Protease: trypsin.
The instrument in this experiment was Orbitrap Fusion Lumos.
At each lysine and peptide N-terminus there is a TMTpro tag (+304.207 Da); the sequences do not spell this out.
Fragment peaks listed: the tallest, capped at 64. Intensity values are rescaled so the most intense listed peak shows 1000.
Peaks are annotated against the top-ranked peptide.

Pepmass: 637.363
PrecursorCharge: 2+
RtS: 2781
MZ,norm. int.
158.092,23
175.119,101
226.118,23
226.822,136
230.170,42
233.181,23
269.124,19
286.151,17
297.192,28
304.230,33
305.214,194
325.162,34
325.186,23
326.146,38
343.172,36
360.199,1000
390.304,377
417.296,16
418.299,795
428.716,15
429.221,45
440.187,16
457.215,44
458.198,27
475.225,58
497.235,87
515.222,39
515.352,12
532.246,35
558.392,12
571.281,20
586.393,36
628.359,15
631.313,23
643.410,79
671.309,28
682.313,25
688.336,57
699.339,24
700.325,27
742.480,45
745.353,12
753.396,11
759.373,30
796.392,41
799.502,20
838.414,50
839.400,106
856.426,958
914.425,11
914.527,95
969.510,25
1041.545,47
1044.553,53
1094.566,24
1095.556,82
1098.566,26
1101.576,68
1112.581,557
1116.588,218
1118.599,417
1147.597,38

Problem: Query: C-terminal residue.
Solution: R (arginine).

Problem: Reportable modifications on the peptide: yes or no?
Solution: Yes. Present: deamidation on N7.

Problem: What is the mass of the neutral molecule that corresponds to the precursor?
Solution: The neutral mass is 1272.711 Da, from (m/z − 1.00728) × 2.

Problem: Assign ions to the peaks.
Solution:
mz,ion
175.119,y1 +R
360.199,y3 +GQ
475.225,y4 +N[Deamidated]
532.246,y5 +G
631.313,y6 +V
688.336,y7 +G
759.373,y8 +A
856.426,y9 +P
428.716,y9^2+
418.299,b1 +I
515.352,b2 +P
586.393,b3 +A
643.410,b4 +G
742.480,b5 +V
799.502,b6 +G
914.527,b7 +N[Deamidated]
158.092,y1-17
286.151,y2-17
343.172,y3-17
457.215,y4-18
458.198,y4-17
515.222,y5-17
671.309,y7-17
839.400,y9-17
390.304,a1
558.392,a3
628.359,parent-18^2+
226.118,internal-PAG
325.186,internal-PAGV
497.235,internal-PAGVGN[Deamidated]
305.214,intact tag

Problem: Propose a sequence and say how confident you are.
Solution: IPAGVGN[Deamidated]GQR (0.99)

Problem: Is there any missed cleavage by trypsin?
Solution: Count: 0.